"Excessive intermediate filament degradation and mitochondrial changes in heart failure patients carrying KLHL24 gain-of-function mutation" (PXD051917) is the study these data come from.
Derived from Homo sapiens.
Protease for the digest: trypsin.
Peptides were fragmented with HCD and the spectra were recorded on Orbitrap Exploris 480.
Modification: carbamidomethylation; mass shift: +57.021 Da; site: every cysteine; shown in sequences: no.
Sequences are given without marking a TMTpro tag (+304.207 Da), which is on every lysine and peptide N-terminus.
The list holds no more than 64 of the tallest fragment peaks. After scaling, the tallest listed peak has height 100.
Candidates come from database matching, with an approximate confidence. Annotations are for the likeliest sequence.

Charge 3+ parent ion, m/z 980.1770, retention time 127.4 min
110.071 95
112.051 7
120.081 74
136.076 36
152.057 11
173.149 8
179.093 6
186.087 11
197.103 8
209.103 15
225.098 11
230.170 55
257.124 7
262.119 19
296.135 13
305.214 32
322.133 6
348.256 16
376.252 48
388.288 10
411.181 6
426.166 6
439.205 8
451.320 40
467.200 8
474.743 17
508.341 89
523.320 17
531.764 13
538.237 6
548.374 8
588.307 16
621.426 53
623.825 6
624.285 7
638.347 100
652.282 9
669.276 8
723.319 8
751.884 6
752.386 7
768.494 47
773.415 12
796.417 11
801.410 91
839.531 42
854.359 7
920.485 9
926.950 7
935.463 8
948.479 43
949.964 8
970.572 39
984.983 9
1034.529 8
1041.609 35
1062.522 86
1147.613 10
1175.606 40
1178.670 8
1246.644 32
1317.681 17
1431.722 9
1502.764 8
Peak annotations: {"Imm-H": 110.071, "Imm-F": 120.081, "Imm-Y": 136.076, "int AN": 186.087, "int SH-CO": 197.103, "int HA": 209.103, "int SH": 225.098, "int AAN": 257.124, "int FN": 262.119, "int SHA": 296.135, "intact tag": 305.214, "a1": 348.256, "b1": 376.252, "int HAMA": 411.181, "int FDY": 426.166, "y1": 451.320, "y2": 508.341, "b2": 523.320, "y3": 621.426, "b3": 638.347, "y4": 768.494, "a4": 773.415, "b4": 801.410, "y5": 839.531, "a5": 920.485, "b5": 948.479, "y6": 970.572, "b16²⁺": 984.983, "a6": 1034.529, "y7": 1041.609, "b6": 1062.522, "a7": 1147.613, "b7": 1175.606, "y8": 1178.670, "b8": 1246.644, "b9": 1317.681, "b10": 1431.722, "b11": 1502.764}
Suggested sequence: AFDYFNLAANAGNSHAMAFLGK
Match confidence: 99%
Mods: only the fixed ones; Molecular formula: C122[13C]14H202N30[15N]4O36S; Calculated mass: 2937.5093 Da; Error: -0.0 ppm; Cleavages seen: 19 of 21; Measured neutral mass: 2937.509 Da